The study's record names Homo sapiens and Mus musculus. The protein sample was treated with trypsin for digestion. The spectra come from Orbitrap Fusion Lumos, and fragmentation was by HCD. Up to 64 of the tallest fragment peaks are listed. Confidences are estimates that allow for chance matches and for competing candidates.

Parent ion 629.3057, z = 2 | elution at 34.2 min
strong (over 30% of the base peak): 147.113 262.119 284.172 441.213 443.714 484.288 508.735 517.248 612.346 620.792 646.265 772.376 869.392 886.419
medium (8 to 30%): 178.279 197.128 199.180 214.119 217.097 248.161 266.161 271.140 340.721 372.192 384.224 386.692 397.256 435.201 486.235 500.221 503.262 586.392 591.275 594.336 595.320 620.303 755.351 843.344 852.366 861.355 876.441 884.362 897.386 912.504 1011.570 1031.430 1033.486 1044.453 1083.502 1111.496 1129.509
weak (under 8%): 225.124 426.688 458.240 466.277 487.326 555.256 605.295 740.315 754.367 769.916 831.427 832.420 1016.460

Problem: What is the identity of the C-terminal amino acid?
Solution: Lysine (K)

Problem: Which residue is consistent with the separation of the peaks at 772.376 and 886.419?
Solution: Between the peaks lies a gap of 114.043, matching asparagine (N), for which the residue mass is 114.043.

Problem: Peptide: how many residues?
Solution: It contains 10 residues.

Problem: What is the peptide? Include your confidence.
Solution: (-17.03)-QLFNC(+57.02)QSLHK
ID confidence: 0.99

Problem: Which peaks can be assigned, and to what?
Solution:
y1 147.113
a2 197.128
b2 225.124
FN internal 262.119
y2-18 266.161
y2 284.172
b3 372.192
y6(2+) 386.692
y3 397.256
y7-17(2+) 435.201
y7(2+) 443.714
a4 458.240
y4-18 466.277
y4 484.288
b4 486.235
y8-17(2+) 508.735
y8(2+) 517.248
y5-18 594.336
y5-17 595.320
y5 612.346
precursor-18(2+) 620.303
precursor-17(2+) 620.792
b5 646.265
y6-18 754.367
y6-17 755.351
y6 772.376
b7-18 843.344
b7 861.355
y7-17 869.392
y7 886.419
y8-17 1016.460
y8 1033.486
a9 1083.502
b9 1111.496

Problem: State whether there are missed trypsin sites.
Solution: No.

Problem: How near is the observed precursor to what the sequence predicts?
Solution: Calc. m/z 629.3059, error -0.3 ppm.